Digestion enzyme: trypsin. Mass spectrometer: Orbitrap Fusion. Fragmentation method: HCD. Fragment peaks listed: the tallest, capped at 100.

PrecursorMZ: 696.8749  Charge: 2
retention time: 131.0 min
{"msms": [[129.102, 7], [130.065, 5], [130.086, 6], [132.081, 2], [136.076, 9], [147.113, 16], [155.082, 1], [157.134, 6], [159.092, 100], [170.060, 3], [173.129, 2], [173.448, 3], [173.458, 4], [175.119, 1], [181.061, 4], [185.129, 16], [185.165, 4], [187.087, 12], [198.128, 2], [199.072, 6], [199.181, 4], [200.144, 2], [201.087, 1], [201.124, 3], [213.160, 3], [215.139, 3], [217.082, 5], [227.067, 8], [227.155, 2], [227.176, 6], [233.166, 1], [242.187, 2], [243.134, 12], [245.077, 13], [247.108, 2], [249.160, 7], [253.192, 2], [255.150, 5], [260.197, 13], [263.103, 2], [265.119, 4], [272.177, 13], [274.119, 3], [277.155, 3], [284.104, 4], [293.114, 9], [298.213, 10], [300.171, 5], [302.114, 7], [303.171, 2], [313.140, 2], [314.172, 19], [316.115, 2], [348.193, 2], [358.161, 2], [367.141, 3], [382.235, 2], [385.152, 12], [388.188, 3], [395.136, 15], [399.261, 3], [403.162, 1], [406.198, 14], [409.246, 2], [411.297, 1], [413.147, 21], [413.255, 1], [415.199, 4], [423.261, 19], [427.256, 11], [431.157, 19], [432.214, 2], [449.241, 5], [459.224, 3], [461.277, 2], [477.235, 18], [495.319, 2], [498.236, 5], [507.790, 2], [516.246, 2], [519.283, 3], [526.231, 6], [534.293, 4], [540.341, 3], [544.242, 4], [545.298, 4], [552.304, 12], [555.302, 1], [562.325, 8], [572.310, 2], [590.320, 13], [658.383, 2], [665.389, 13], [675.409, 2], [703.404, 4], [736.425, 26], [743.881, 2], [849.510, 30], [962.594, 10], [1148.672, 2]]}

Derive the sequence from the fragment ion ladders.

Precursor (2+) at m/z 696.8749: neutral mass 1391.735 Da.

Reading the y ions from the C-terminus, with water plus a proton (19.018) as the start:
y1 147.113: +128.095 = K
y2 260.197: +113.084 = L/I
y3 423.261: +163.064 = Y
y4 552.304: +129.043 = E
y5 665.389: +113.085 = L/I
y6 736.425: +71.036 = A
y7 849.510: +113.085 = L/I
y8 962.594: +113.084 = L/I
y9 1148.672: +186.078 = W
Subtracting the last y ion from MH+: 244.07 = a mass that would fit D + E, or M(+15.99) + P

b ladder, starting at 1.007 for a proton, read from the N-terminus:
b2 245.077: +244.070 = a mass that would fit D + E, or M(+15.99) + P
b3 431.157: +186.080 = W
b4 544.242: +113.085 = L/I

Together the steps give (244.070 Da)WLLALEYLK, with each open stretch written as its mass. L is written for L/I.

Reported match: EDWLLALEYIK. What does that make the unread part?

244.070 Da is ED, whose residues add up to 244.070.
The whole peptide comes to 1391.734 Da, against 1391.735 measured.

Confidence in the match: near certain
Fragment assignments: 147.113 y1 | 260.197 y2 | 423.261 y3 | 552.304 y4 | 665.389 y5 | 736.425 y6 | 849.510 y7 | 962.594 y8 | 1148.672 y9 | 245.077 b2 | 431.157 b3 | 544.242 b4 | 129.102 y1-H2O | 130.086 y1-NH3 | 242.187 y2-H2O | 534.293 y4-H2O | 227.067 b2-H2O | 413.147 b3-H2O | 526.231 b4-H2O | 217.082 a2 | 403.162 a3 | 516.246 a4 | 157.134 int(LA-CO) | 185.129 int(LA) | 199.181 int(LL-CO) | 215.139 int(LE-CO) | 227.176 int(LL) | 243.134 int(LE) | 249.160 int(YI-CO) | 265.119 int(EY-CO) | 272.177 int(WL-CO) | 274.119 int(DW-CO) | 277.155 int(YI) | 293.114 int(EY) | 298.213 int(LLA) | 300.171 int(WL) | 302.114 int(DW) | 314.172 int(ALE) | 388.188 int(LEY-H2O) | 406.198 int(LEY) | 411.297 int(LLAL) | 413.255 int(WLL) | 415.199 int(DWL) | 427.256 int(LALE) | 477.235 int(ALEY) | 519.283 int(LEYI) | 136.076 imm(Y) | 159.092 imm(W)